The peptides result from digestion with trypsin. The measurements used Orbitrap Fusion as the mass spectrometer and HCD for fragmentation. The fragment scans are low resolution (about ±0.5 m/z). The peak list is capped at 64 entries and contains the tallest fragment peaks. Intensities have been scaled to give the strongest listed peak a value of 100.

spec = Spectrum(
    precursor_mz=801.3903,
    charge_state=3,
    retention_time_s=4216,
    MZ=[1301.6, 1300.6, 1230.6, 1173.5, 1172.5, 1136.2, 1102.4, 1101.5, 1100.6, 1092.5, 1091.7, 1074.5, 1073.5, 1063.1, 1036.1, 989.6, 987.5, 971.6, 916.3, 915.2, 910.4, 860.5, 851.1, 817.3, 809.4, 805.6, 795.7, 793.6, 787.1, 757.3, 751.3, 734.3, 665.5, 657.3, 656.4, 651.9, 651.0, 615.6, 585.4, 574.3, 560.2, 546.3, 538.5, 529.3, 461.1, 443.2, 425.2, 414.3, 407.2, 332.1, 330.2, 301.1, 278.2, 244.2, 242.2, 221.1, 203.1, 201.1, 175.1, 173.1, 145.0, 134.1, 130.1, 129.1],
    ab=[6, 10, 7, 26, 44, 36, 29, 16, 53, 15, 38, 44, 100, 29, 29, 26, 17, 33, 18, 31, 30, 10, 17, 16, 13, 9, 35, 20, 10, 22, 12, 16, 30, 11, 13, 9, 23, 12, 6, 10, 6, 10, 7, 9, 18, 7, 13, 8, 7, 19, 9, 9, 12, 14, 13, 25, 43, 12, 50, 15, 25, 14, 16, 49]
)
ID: MASELLDVQDKVYTRDLFGSD
Estimated confidence: probable
Lower-ranked matches: -
Formula: C104H164N26O37S
Monoisotopic mass: 2401.1471 Da
Precursor mass error: +0.8 ppm
Explained intensity: 58%
Cleavages seen: 12 of 20
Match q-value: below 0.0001
Observed mass: 2401.149 Da
What each peak is: 134.1 y1, 221.1 y2, 278.2 y3, 425.2 y4, 809.4 y7, 910.4 y8, 1073.5 y9, 1172.5 y10, 1300.6 y11, 651.0 y11^2, 1100.6 y19^2, 734.3 y19^3, 1136.2 y20^2, 203.1 b2, 987.5 b9, 1102.4 b10, 1230.6 b11, 665.5 b12^2, 989.6 b17^2, 1063.1 b18^2, 1091.7 b19^2, 407.2 y4-18, 175.1 a2, 795.7 prec-18^3, 1074.5 y9 iso1, 1173.5 y10 iso1, 1301.6 y11 iso1